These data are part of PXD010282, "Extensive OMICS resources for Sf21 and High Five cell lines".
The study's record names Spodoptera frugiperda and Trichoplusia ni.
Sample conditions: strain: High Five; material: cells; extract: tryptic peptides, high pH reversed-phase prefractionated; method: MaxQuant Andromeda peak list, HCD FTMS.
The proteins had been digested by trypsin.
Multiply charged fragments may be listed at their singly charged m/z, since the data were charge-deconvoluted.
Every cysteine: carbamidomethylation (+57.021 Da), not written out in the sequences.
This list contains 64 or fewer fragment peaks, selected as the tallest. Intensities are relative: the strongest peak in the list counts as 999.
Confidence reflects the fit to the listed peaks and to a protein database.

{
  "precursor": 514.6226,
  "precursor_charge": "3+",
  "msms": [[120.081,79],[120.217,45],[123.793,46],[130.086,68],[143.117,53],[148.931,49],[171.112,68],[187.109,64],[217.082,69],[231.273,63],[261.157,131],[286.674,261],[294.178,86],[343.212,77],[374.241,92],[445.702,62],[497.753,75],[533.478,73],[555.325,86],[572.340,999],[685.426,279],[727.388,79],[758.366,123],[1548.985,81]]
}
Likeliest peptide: QLNSVSEVLPTLNK
Confidence: 0.90
Runners-up: none
Modifications: none
Elemental formula: C67H116N18O23
Precursor mass error: -0.1 ppm
Bond coverage: 5 of 13
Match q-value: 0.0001
Taxon: Trichoplusia ni
Precursor neutral mass: 1540.846 Da
Marked peaks: y1-NH3 = 130.086, int SV = 187.109, int SE = 217.082, y2 = 261.157, y5++ = 286.674, y6++ = 343.212, y3 = 374.241, y5 = 572.340, y6 = 685.426, b7 = 758.366